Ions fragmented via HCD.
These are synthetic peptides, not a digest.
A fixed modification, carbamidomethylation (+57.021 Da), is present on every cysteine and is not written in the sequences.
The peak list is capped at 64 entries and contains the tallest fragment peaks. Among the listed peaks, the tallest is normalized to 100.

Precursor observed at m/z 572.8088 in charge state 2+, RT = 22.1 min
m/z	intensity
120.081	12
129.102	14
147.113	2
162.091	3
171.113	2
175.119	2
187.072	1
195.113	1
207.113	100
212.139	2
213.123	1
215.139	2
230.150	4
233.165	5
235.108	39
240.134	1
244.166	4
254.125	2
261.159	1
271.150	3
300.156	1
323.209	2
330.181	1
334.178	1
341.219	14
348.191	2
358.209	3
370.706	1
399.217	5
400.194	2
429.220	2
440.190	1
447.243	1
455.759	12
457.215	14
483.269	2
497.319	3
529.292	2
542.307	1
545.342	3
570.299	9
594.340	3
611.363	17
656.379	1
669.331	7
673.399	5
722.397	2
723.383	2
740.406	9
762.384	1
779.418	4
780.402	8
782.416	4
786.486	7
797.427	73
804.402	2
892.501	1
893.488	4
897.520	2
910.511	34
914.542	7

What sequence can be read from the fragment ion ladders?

Since the precursor at m/z 572.8088 has charge 2+, its neutral mass is 1143.603 Da.

y ladder, starting at 19.018 for water plus a proton, read from the C-terminus:
y1 147.113: +128.095 = K
y2 244.166: +97.053 = P
y3 341.219: +97.053 = P
y4 497.319: +156.100 = R
y5 611.363: +114.044 = N
y6 740.406: +129.043 = E
y7 797.427: +57.021 = G
y8 910.511: +113.084 = L/I
Going from the last y ion to the whole peptide (MH+): 234.10 = maybe A + Y, or F + S, or H + P; order not shown

b ladder from the N-terminus, baseline proton = 1.007:
b2 235.108: +234.101 = maybe A + Y, or F + S, or H + P; order not shown
b3 348.191: +113.083 = L/I
b? 804.402: +456.211 = a gap, not read here
From: last b ion; to: whole peptide (MH+ - H2O); difference: 322.20 = a gap, not read here

Combined: [234.101 Da]LGENRPPK. These steps give only the mass of each gap. Any L could be I.

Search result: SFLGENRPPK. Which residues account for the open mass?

SF weighs 234.100, for the gap of 234.101.
The peptide's calculated mass is 1143.604 Da.

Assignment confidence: 99%
Peaks accounted for:
mz,ion
120.08,immonium F
129.10,y1-H2O
147.11,y1
171.11,internal LG
187.07,internal GE
195.11,internal PP
207.11,a2
233.17,internal FL-CO
235.11,b2
244.17,y2
261.16,internal FL
271.15,internal NR
300.16,internal LGE
323.21,y3-H2O
330.18,b3-H2O
341.22,y3
348.19,b3
370.71,y6^2
399.22,y7^2
400.19,internal ENR
447.24,y8-NH3^2
455.76,y8^2
457.22,internal GENR
497.32,y4
529.29,y9^2
594.34,y5-NH3
611.36,y5
722.40,y6-H2O
723.38,y6-NH3
740.41,y6
779.42,y7-H2O
780.40,y7-NH3
797.43,y7
804.40,b7
892.50,y8-H2O
893.49,y8-NH3
910.51,y8
Further peaks fit a co-eluting peptide: TKQIQSGILR/2 at m/z 572.35, with y1 175.12, b2 230.15, b3 358.21, y5 545.34, y6 673.40, y7 786.49, y8 914.54